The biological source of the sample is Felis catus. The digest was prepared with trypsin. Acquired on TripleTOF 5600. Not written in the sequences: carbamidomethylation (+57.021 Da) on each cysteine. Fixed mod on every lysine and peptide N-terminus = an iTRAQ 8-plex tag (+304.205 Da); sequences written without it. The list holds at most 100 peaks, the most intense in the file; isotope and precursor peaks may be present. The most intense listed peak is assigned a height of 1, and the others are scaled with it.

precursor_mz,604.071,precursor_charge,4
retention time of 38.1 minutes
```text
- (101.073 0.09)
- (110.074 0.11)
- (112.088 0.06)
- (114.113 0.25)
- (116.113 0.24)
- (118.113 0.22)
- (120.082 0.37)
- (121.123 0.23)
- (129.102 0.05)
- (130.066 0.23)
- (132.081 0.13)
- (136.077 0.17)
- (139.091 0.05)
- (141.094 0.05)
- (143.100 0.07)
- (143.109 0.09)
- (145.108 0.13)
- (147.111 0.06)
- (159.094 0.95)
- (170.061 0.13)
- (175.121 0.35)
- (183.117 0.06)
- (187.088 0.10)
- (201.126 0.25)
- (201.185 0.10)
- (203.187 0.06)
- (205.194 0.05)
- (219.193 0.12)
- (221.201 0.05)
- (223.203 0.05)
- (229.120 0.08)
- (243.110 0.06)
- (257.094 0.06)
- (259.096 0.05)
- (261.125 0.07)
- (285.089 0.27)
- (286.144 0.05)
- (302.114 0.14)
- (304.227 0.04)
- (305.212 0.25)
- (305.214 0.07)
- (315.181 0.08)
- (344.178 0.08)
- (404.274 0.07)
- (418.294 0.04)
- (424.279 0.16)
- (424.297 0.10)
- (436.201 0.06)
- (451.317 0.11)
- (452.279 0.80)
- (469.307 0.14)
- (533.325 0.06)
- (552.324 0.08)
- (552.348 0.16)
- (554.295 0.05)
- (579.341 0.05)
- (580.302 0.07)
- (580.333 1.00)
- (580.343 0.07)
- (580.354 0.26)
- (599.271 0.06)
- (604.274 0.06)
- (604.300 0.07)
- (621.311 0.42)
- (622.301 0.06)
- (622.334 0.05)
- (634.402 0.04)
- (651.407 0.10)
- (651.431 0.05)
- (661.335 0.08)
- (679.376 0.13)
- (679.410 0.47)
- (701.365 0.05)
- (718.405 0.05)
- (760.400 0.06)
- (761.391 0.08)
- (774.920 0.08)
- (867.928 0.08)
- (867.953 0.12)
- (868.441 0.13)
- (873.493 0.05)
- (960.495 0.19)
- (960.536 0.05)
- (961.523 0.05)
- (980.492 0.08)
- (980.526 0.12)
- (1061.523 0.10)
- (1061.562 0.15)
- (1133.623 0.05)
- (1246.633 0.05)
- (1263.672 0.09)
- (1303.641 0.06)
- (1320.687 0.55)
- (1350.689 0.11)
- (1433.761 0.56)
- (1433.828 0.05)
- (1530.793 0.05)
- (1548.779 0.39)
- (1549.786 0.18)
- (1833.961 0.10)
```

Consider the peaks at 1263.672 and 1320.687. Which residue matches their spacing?
A difference of 57.015 is observed; it matches glycine (G), residue mass 57.021.

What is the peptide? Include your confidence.
FQVWDLGGQTSIRPYWR - high, 99%

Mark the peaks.
112.088 → R-NH3 immonium
114.113 → tag reporter
116.113 → tag reporter
118.113 → tag reporter
136.077 → Y immonium
159.094 → W immonium
175.121 → y1
201.126 → int. SI
229.120 → int. DL
243.110 → int. GGQ
261.125 → int. PY
302.114 → int. WD
305.214 → tag ion
344.178 → y2-NH3
424.279 → a1
452.279 → b1
552.348 → a2
580.343 → b2
621.311 → y4
651.407 → a3
679.410 → b3
760.400 → y5-NH3
867.928 → y14^2
873.493 → y6-NH3
960.495 → y7-NH3
980.526 → b5
1061.562 → y8-NH3
1246.633 → y10-NH3
1263.672 → y10
1303.641 → y11-NH3
1320.687 → y11
1433.761 → y12
1530.793 → y13-H2O
1548.779 → y13
1549.786 → y13 M+1
1833.961 → y15

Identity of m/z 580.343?
m/z 580.343 is identified as b2, representing the first 2 residues (FQ), charge 1+.

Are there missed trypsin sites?
No missed cleavages.

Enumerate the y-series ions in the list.
y1, y4, y10, y11, y12, y13, y14 and y15.